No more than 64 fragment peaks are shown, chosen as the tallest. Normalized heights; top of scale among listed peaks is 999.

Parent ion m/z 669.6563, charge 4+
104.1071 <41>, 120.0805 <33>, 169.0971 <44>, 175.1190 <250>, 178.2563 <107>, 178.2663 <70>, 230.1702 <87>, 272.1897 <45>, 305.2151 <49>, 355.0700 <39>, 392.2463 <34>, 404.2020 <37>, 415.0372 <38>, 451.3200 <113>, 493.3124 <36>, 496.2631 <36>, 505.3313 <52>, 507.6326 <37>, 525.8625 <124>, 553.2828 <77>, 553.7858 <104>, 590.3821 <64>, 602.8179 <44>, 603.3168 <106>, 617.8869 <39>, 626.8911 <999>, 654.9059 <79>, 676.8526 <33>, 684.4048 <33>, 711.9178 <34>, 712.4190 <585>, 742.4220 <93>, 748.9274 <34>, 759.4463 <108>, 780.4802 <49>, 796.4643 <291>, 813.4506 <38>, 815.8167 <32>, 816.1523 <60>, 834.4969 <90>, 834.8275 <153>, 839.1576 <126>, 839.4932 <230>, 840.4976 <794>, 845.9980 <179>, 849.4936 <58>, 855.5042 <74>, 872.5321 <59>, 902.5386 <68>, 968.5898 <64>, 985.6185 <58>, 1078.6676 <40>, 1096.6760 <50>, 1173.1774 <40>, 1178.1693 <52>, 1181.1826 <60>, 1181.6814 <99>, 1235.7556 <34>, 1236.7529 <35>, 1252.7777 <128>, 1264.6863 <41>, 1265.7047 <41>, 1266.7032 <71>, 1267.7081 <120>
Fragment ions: 169.0971 (PA internal) | 175.1190 (y1) | 272.1897 (y4^2) | 305.2151 (intact tag) | 392.2463 (b1) | 493.3124 (y8^2) | 505.3313 (b2) | 525.8625 (b4^2) | 590.3821 (b5^2) | 617.8869 (y11-H2O^2) | 626.8911 (y11^2) | 654.9059 (b6^2) | 684.4048 (y12^2) | 712.4190 (b7^2) | 742.4220 (y6-NH3) | 748.9274 (y13^2) | 759.4463 (y6) | 796.4643 (b9^2) | 813.4506 (y14^2) | 834.4969 (b17^3) | 834.8275 (b17^3 isotope) | 845.9980 (b10^2) | 855.5042 (y7-NH3) | 872.5321 (y7) | 902.5386 (b11^2) | 968.5898 (y8-NH3) | 985.6185 (y8) | 1235.7556 (y11-NH3) | 1236.7529 (y11-NH3 isotope) | 1252.7777 (y11)
Peptide: [+304.2071]-SLLK[+304.2071]EEDPAVLISEVLRR - 99%
PTMs: a TMTpro tag on the N-terminus and a TMTpro tag on K4 | Monoisotopic mass: 2674.5878 Da | Mass error: +3.1 ppm | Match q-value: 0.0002 | Protein match: Mitochondrial fission regulator 1-like (Mtfr1l, Q9CWE0) | Protein positions: 258-275 | Protein's organism: Mus musculus | Measured neutral mass: 2674.596 Da

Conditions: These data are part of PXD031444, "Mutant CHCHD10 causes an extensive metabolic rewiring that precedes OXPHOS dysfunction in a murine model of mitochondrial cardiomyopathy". The sample was obtained from Mus musculus. Sample conditions: material: heart. Digestion was done with trypsin. Fragment spectra were generated by HCD and measured on Orbitrap Fusion Lumos.